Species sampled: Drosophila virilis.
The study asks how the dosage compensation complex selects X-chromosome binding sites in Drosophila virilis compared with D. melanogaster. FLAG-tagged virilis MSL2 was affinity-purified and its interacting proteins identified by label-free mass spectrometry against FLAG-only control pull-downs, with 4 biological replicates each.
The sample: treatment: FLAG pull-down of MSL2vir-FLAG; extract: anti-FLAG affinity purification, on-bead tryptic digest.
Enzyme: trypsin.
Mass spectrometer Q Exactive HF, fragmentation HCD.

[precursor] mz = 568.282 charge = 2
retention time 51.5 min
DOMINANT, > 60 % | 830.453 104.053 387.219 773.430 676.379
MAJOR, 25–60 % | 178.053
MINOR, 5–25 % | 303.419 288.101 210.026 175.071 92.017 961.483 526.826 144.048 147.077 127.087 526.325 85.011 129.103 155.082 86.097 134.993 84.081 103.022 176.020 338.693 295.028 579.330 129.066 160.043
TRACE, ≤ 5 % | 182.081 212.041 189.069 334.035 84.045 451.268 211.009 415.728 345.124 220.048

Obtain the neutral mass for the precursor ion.
1134.549 Da; that is (m/z − 1.00728) times 2.

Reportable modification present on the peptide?
Nope.

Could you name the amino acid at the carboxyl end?
Tyrosine, written Y.

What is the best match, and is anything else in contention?
SSMGPPQRLY
Confidence in the match: 99%
Could also be: none

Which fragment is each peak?
84.045 -> imm(Q-NH3) | 86.097 -> imm(L/I) | 104.053 -> imm(M) | 127.087 -> internal-GP-CO | 147.077 -> a2 | 155.082 -> internal-GP | 175.071 -> b2 | 182.081 -> y1 | 189.069 -> internal-MG | 288.101 -> b3-H2O | 338.693 -> y5²⁺ | 345.124 -> b4-H2O | 387.219 -> y6²⁺ | 415.728 -> y7²⁺ | 451.268 -> y3 | 579.330 -> y4 | 676.379 -> y5 | 773.430 -> y6 | 830.453 -> y7

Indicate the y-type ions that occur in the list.
y1, y3, y4, y5, y6 and y7.

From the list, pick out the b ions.
b2.

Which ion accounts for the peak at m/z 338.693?
The ion y5²⁺ accounts for m/z 338.693: the last 5 residues (PQRLY), charge 2+.